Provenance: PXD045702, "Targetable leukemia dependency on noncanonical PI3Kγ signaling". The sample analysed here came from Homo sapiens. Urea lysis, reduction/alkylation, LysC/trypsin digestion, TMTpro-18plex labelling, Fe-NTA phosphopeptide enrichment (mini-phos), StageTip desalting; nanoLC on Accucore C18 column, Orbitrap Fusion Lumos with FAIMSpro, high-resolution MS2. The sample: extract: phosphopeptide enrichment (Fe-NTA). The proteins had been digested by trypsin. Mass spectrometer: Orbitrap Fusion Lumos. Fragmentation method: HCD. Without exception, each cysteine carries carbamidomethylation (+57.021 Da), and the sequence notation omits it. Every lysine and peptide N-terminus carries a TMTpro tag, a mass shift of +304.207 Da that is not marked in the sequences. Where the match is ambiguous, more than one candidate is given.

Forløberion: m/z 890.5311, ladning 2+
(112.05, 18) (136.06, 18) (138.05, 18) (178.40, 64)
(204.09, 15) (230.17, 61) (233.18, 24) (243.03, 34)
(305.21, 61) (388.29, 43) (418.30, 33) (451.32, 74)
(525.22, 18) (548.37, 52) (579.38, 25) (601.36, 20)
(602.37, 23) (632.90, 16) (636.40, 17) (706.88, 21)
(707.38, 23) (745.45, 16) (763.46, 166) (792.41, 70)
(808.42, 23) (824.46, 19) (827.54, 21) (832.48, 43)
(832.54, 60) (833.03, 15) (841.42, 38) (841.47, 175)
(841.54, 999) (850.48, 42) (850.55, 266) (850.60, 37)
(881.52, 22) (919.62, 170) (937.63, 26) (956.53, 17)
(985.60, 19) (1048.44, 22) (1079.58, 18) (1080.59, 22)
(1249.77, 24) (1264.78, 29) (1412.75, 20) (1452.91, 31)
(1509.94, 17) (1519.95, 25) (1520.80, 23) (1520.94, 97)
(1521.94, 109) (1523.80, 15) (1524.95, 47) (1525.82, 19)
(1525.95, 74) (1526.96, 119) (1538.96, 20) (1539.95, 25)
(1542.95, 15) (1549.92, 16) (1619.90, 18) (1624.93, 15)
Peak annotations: 305.21 (cleaved tag), 418.30 (b(1)), 451.32 (y(1)), 579.38 (y(2)), 632.90 (y(6)-H3PO4^2), 745.45 (y(4)-H2O), 763.46 (y(4)), 832.48 (y(5)-H3PO4), 841.54 (precursor-H3PO4^2), 850.60 (b(2)), 881.52 (precursor-H2O^2), 919.62 (b(3)-H3PO4), 1264.78 (y(6)-H3PO4)
Possible identities:
1. LKS[+79.9663]PSQK, 95%
Chemical formula: C58[13C]21H138N13[15N]6O23P; Calculated monoisotopic mass: 1779.0477 Da; Precursor mass error: -0.0 ppm; Matched intensity: 45%; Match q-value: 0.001; Protein: RNA-binding protein 15 (RBM15, Q96T37); Precursor neutral mass: 1779.048 Da; Order taken from the database: P4-S5